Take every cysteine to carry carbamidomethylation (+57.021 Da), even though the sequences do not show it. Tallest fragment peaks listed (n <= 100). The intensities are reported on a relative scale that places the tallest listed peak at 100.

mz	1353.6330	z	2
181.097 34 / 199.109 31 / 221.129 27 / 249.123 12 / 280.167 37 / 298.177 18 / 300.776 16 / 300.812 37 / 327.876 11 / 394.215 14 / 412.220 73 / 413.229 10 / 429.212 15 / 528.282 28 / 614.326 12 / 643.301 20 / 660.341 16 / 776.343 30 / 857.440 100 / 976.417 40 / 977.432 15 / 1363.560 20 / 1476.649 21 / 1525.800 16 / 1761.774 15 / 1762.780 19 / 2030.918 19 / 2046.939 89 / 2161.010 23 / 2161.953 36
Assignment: TFPTVNPSTGEVICQVAEGNKEDVD
Match probability: 90%
Not ruled out: none in contention
Modified residues: only the fixed ones; Calculated mass: 2705.2490 Da; Error: +0.9 ppm; Intensity explained: 67%; Backbone bonds with an ion: 8 of 24; Source protein: Aldehyde dehydrogenase, mitochondrial (Aldh2, P11884); Organism: Rattus norvegicus; Measured neutral mass: 2705.251 Da; Cleavage: one end was not made by the enzyme; Residues whose order the peaks leave open: T1-F2, P3-V5, P7-T9, G10-V12, C14-V16, A17-E18, G19-D25
Matched peaks:
776.343  y7
976.417  y9
1363.560  y12
1476.649  y13
1761.774  y16
2046.939  y19
2161.010  y20
249.123  b2
660.341  b6
429.212  b4-18
528.282  b5-18
643.301  b6-17
221.129  a2
181.097  int. PT-18
199.109  int. PT
280.167  int. PTV-18
298.177  int. PTV
412.220  int. PTVN
1762.780  y16 M+1

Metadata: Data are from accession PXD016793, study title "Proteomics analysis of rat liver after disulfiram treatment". Taxonomy: Rattus norvegicus. Sample conditions: strain: Sprague-Dawley; material: liver; treatment: disulfiram; dose: 100 mg/kg body weight; medium: standard diet; time: 12 weeks. Protein cleavage by trypsin. Recorded with HCD fragmentation (instrument: Q Exactive).